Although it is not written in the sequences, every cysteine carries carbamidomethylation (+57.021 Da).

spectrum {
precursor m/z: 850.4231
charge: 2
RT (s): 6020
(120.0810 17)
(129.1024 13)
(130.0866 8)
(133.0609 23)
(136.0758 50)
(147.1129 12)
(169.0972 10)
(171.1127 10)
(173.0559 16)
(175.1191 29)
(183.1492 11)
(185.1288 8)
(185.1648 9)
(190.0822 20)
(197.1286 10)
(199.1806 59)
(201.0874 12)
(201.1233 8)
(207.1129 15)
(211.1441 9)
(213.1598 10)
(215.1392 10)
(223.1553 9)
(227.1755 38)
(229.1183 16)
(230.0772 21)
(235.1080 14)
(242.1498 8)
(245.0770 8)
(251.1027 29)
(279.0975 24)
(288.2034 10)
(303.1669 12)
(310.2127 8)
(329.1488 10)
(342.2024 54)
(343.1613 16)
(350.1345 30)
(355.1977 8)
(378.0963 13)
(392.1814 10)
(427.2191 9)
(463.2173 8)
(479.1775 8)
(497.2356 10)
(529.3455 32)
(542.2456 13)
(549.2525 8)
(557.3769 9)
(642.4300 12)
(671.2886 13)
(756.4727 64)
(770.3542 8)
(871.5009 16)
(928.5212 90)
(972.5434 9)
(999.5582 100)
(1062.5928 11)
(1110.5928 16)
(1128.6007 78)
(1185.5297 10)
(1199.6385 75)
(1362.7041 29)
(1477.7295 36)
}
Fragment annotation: 133.0609 y1+, 190.0822 y2+, 303.1669 y3+, 1185.5297 b11+, 173.0559 y2-NH3+, 497.2356 b5-H2O+
Sequence: ETGLNPSEIDEVIIGN
How sure: 75%
Other possibilities: n/a
Neutral mass: 1698.832 Da

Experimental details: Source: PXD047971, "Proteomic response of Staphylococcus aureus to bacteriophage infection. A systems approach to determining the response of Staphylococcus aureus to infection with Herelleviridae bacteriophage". The sample was taken from Staphylococcus aureus. Recorded for this sample: strain: SA191REV (sequence type 239); material: cells; medium: LB. The digestion used trypsin. MS instrument: Q Exactive HF.